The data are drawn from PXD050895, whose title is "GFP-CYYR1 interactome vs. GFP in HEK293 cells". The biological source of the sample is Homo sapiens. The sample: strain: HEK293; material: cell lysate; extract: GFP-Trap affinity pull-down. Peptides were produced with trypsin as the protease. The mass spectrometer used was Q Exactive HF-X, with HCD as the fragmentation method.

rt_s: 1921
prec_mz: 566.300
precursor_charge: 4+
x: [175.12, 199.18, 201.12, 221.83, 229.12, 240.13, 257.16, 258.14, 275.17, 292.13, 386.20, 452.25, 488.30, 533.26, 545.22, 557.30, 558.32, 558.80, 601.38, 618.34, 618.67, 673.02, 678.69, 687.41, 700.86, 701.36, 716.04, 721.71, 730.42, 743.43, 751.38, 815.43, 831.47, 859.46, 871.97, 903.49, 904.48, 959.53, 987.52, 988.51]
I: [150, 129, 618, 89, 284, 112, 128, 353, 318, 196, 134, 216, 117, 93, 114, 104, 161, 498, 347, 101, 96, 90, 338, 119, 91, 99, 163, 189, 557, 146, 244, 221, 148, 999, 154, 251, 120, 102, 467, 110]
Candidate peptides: {"VEYQIKTFSGQTHGFVHRK": "probable, 90%"}
Modifications: none; Neutral mass: 2261.171 Da
Peaks accounted for:
a2 201.12
b2 229.12
FSG internal 292.13
y17³⁺ 678.69
y12²⁺ 700.86
y12²⁺ 13C 701.36
y18³⁺ 721.71
y6 743.43
y13²⁺ 751.38
y14²⁺ 815.43
y15²⁺ 871.97